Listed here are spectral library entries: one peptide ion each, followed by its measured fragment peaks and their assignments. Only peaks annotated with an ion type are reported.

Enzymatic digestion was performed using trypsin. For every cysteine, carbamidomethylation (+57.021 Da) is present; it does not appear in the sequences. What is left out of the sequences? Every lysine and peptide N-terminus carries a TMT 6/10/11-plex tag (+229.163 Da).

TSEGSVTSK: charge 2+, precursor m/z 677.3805
230.171 0.76 tag ion
376.270 0.23 y1
519.299 0.26 a3
547.293 0.49 b3
564.351 0.79 y3
663.346 0.34 a5
668.382 1.00 parent-18^2
691.343 0.56 b5
750.451 0.33 y5
790.410 0.41 b6
807.474 0.66 y6
891.461 0.26 b7
978.488 0.30 b8
1023.562 0.66 y8
Probability correct: 0.99

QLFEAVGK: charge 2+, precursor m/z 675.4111
120.080 0.29 imm. F
230.171 1.00 tag ion
330.230 0.17 a1
358.227 0.28 b1
376.273 0.11 y1
433.296 0.40 y2
471.309 0.41 b2
532.364 0.29 y3
590.388 0.08 a3
603.401 0.56 y4
618.376 0.28 b3
666.898 0.55 parent-17^2
732.440 0.20 y5
747.422 0.55 b4
818.460 0.47 b5
879.512 0.74 y6
889.532 0.11 a6
917.527 0.30 b6
992.591 0.15 y7
Probability correct: 0.99

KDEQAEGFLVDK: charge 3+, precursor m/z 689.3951
120.080 0.26 imm. F
230.169 1.00 tag ion
351.732 0.19 b2^2
376.273 0.29 y1
416.252 0.24 b3^2
480.279 0.15 b4^2
491.299 0.56 y2
515.797 0.28 b5^2
580.321 0.68 b6^2
590.368 0.95 y3
608.831 0.48 b7^2
682.364 0.86 b8^2
683.381 0.52 parent-18^3
683.724 0.49 parent-17^3
703.452 0.70 y4
738.905 0.72 b9^2
788.438 0.37 b10^2
845.954 0.27 b11^2
850.519 0.28 y5
907.541 0.48 y6
1036.587 0.19 y7
1107.615 0.13 y8
Probability correct: 0.99

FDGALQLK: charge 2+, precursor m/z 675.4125
230.170 0.99 tag ion
376.273 0.40 y1
492.263 1.00 b2
549.283 0.30 b3
617.415 0.20 y3
666.411 0.20 parent-18^2
705.412 0.18 a5
730.504 0.31 y4
733.409 0.27 b5
858.560 0.45 y6
859.557 0.50 y6+i
861.465 0.35 b6
973.583 0.32 y7
Probability correct: 0.99